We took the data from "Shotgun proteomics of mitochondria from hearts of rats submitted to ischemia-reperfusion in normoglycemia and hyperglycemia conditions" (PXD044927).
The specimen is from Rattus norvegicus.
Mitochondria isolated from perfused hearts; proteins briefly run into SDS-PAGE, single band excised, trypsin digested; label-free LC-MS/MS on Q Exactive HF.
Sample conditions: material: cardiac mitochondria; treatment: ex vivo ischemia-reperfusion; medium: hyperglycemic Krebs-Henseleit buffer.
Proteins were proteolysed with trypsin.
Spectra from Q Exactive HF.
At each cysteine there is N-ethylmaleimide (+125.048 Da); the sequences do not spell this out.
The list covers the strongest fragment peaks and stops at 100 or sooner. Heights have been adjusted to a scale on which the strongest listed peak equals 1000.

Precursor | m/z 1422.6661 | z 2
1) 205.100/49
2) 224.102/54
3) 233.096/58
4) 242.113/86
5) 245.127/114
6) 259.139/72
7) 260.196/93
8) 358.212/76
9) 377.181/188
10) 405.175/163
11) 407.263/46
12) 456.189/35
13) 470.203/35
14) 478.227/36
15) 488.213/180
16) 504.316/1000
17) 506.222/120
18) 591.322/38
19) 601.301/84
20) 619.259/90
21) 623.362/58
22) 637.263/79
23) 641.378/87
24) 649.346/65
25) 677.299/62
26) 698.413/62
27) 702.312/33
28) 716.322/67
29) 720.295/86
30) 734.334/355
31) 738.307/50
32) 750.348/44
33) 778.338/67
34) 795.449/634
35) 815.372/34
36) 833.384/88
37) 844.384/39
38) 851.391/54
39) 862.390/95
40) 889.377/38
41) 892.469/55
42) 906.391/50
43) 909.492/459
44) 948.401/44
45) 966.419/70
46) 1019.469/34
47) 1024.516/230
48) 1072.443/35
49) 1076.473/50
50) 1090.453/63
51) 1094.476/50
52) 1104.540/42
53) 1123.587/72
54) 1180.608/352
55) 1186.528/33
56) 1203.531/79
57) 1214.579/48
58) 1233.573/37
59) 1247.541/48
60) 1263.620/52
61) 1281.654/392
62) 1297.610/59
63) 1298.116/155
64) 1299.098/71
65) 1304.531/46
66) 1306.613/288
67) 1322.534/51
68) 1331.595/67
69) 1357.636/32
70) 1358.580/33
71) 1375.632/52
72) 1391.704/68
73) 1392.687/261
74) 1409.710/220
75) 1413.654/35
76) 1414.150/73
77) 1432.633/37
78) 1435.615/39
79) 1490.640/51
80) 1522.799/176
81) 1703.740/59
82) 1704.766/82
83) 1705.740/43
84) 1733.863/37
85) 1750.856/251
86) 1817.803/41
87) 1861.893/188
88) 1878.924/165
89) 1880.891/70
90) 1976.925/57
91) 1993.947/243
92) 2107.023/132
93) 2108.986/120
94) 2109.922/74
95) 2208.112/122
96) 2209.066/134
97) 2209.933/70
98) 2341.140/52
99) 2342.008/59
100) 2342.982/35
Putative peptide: MTPSGYTLDQCIQTGVDNPGHPFIK
Match confidence: 0.99
Also possible: none close
Modifications: only the fixed ones
Theoretical neutral mass: 2843.3259 Da
Bond coverage: 19 of 24
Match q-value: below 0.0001
Residues whose order the peaks leave open: M1-T2, P3-S4, G5-Y6, P19-G20, I24-K25
Fragment annotation: 205.10 a2, 224.10 int(PSG-H2O), 233.10 b2, 242.11 int(PSG), 245.13 int(PF), 260.20 y2, 358.21 int(PFI), 405.18 int(PSGY), 407.26 y3, 456.19 b5-H2O, 470.20 int(QCI), 504.32 y4, 506.22 int(PSGYT), 619.26 b6-H2O, 637.26 b6, 641.38 y5, 649.35 int(PGHPFI), 720.30 b7-H2O, 738.31 b7, 795.45 y7, 833.38 b8-H2O, 851.39 b8, 892.47 y8-NH3, 909.49 y8, 948.40 b9-H2O, 966.42 b9, 1024.52 y9, 1076.47 b10-H2O, 1094.48 b10, 1104.54 y19++, 1123.59 y10, 1180.61 y11, 1214.58 y21++, 1281.65 y12, 1297.61 y23-H2O++, 1298.12 y23-NH3++, 1304.53 b11-H2O, 1306.61 y23++, 1322.53 b11, 1391.70 y13-H2O, 1392.69 y13-NH3, 1409.71 y13, 1413.65 p-H2O++, 1414.15 p-NH3++, 1435.62 b12, 1522.80 y14, 1703.74 b15-H2O, 1750.86 y15, 1861.89 y16-NH3, 1878.92 y16, 1976.93 y17-NH3, 1993.95 y17, 2107.02 y18